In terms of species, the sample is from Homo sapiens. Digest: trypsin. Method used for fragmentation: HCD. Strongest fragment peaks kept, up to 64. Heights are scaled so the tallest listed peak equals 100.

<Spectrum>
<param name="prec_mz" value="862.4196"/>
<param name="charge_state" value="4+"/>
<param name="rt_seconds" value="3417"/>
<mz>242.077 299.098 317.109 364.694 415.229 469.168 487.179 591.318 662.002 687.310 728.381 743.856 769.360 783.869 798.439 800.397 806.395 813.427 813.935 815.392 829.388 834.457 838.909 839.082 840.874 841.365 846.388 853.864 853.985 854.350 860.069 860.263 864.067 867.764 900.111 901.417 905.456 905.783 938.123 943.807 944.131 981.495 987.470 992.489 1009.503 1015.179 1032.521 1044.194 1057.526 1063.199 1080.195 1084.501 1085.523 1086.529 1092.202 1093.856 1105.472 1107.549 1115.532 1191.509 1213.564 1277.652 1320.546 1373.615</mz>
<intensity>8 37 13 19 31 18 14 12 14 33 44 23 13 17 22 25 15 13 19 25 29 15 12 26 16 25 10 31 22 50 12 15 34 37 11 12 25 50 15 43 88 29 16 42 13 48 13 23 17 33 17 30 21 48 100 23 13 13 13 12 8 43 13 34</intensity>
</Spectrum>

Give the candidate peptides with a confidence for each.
{"(carb)-ESGSTLDLSGSRETPSSILLGSNQGSDHSRSNK": "confident"}

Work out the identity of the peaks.
y5 = 591.318, y6 = 728.381, y6^2+ = 364.694, y9 = 987.470, y10 = 1115.532, y13 = 1373.615, y13^2+ = 687.310, y14^2+ = 743.856, y15^2+ = 800.397, y19^2+ = 992.489, y19^3+ = 662.002, y21^2+ = 1107.549, y25^3+ = 867.764, y26^3+ = 905.456, y27^3+ = 943.807, y28^3+ = 981.495, y29^3+ = 1015.179, y30^3+ = 1044.194, y31^3+ = 1063.199, y32^3+ = 1092.202, b3 = 317.109, b8 = 846.388, b2-H2O = 242.077, b3-H2O = 299.098, b5-H2O = 487.179, b21-NH3^2+ = 1057.526, y26^3+ M+1 = 905.783

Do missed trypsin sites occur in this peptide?
Cleavage did not occur after R12 and R30; the total is 2.

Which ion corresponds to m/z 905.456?
The signal at m/z 905.456 is annotated y26^3+: the last 26 residues (LSGSRETPSSILLGSNQGSDHSRSNK), charge 3+.

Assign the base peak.
The ion y32^3+ accounts for m/z 1092.202: the last 32 residues (SGSTLDLSGSRETPSSILLGSNQGSDHSRSNK), charge 3+.